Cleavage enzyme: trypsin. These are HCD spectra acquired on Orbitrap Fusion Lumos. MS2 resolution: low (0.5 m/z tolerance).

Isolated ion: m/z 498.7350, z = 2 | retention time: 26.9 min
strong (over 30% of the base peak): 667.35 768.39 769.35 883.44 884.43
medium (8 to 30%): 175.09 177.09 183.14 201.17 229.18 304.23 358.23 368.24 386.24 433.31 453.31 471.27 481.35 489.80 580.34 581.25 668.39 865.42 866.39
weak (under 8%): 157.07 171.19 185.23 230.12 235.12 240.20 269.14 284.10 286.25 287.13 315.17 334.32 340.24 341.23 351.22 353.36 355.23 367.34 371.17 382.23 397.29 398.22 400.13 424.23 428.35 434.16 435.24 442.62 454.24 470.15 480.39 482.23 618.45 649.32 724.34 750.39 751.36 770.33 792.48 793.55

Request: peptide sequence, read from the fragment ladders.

The 2+ precursor ion, m/z 498.7350, has neutral mass 995.455 Da.

In the y series, reading runs from the C-terminus and begins at water plus a proton (19.018):
y1 175.09: +156.07 = R
y2 304.23: +129.14 = E
y3 433.31: +129.08 = E
y4 580.34: +147.03 = F
y5 667.35: +87.01 = S
y6 768.39: +101.04 = T
y7 883.44: +115.05 = D
Intact peptide (MH+) less the final y ion: 113.02 = L/I

The peptide comes out as IDTSFEER, calculated mass 995.456 Da. Telling L from I takes more than these masses.

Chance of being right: 99%
Matched peaks: 175.09: y(1) | 304.23: y(2) | 433.31: y(3) | 580.34: y(4) | 667.35: y(5) | 768.39: y(6) | 883.44: y(7) | 229.18: b(2) | 286.25: y(2)-H2O | 649.32: y(5)-H2O | 750.39: y(6)-H2O | 865.42: y(7)-H2O | 201.17: a(2) | 489.80: prec-H2O 2+ | 434.16: y(3) isotope | 581.25: y(4) isotope | 668.39: y(5) isotope | 769.35: y(6) isotope | 884.43: y(7) isotope